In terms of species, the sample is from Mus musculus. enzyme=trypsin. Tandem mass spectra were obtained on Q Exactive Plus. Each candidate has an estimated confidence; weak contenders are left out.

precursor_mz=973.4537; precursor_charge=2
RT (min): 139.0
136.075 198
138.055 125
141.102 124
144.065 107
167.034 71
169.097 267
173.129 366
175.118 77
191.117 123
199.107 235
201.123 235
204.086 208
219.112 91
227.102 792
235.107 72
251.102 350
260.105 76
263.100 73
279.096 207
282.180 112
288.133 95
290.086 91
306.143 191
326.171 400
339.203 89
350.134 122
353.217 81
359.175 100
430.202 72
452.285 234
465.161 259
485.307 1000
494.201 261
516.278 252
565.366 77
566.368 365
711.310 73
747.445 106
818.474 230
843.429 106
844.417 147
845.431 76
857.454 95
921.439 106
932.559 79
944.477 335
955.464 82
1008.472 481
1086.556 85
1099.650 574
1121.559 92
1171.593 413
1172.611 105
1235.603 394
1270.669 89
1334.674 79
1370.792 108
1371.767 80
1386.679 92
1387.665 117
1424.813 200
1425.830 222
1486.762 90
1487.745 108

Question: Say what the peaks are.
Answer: 136.075 Y immonium; 175.118 y1; 251.102 a2; 279.096 b2; 350.134 b3; 430.202 y4-CH4SO; 465.161 b4; 494.201 y4; 921.439 y8; 944.477 y9-CH4SO; 1008.472 y9; 1121.559 y10; 1235.603 y11; 1270.669 y12-CH4SO; 1334.674 y12

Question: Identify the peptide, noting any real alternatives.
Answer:
  DYADFVNLSTNLVGM[+15.9949]DR (0.99)
Probably mixed in: AFSISSQNQQQSSVPEVPAIAYVPLQK (3+, m/z 972.84): 219.112 b2; 306.143 b3; 485.307 y4; 818.474 y7; 1099.650 y10; 1424.813 y13